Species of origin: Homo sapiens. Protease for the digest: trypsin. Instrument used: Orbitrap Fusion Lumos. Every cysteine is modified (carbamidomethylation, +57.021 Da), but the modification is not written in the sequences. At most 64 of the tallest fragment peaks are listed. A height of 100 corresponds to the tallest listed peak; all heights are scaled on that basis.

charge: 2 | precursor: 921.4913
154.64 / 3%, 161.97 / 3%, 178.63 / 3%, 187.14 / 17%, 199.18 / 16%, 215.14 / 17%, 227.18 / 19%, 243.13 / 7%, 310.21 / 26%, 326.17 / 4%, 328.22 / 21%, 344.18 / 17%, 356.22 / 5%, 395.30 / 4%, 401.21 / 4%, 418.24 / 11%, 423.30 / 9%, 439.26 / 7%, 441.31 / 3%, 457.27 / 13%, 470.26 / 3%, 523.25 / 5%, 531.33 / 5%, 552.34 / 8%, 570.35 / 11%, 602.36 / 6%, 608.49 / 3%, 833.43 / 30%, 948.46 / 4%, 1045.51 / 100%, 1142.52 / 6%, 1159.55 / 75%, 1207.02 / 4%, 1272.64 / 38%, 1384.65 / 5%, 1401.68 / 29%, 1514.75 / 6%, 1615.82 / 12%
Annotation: 187.14 internal IT-CO | 199.18 a2 | 215.14 internal IT | 227.18 b2 | 243.13 internal IE | 310.21 b3-H2O | 326.17 internal TIE-H2O | 328.22 b3 | 344.18 internal TIE | 356.22 internal IEI | 401.21 y3-NH3 | 418.24 y3 | 423.30 b4-H2O | 441.31 b4 | 457.27 internal ITIE | 470.26 internal IEIN | 523.25 y9²⁺ | 531.33 y4 | 552.34 b5-H2O | 570.35 b5 | 602.36 y5 | 833.43 y7 | 948.46 y8 | 1045.51 y9 | 1142.52 y10-NH3 | 1159.55 y10 | 1272.64 y11 | 1384.65 y12-NH3 | 1401.68 y12 | 1514.75 y13 | 1615.82 y14
Matches: {"LITIEINPDCAAITQR[Methyl]": "probable"}
PTMs: methylation on R16; Elemental formula: C79H136N22O26S; Protein's organism: Homo sapiens